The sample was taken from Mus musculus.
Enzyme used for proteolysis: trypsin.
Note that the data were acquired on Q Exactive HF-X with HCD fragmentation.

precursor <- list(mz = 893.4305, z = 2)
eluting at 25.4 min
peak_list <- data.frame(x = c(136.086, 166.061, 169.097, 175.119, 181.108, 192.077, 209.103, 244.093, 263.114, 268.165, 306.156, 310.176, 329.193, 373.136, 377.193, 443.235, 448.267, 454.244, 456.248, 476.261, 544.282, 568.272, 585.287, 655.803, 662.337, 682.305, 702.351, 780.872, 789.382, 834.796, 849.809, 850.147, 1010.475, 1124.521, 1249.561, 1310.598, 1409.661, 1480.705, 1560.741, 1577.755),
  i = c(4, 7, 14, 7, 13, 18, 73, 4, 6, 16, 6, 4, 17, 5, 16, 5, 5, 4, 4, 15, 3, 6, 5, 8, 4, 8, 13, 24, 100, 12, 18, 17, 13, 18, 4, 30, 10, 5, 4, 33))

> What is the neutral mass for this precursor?
The expression (m/z − 1.00728) × 2 evaluates to 1784.846 Da.

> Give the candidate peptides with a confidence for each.
AHPAVWNGNHGTTNPGR, confident, 99%

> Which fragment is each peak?
175.119 is y(1), 329.193 is y(3), 443.235 is y(4), 544.282 is y(5), 702.351 is y(7), 1010.475 is y(10), 1124.521 is y(11), 1310.598 is y(12), 655.803 is y(12) 2+, 1409.661 is y(13), 1480.705 is y(14), 1577.755 is y(15), 789.382 is y(15) 2+, 209.103 is b(2), 306.156 is b(3), 377.193 is b(4), 476.261 is b(5), 662.337 is b(6), 1560.741 is y(15)-NH3, 780.872 is y(15)-NH3 2+, 181.108 is a(2), 448.267 is a(5), 169.097 is internal PA, 268.165 is internal PAV, 454.244 is internal PAVW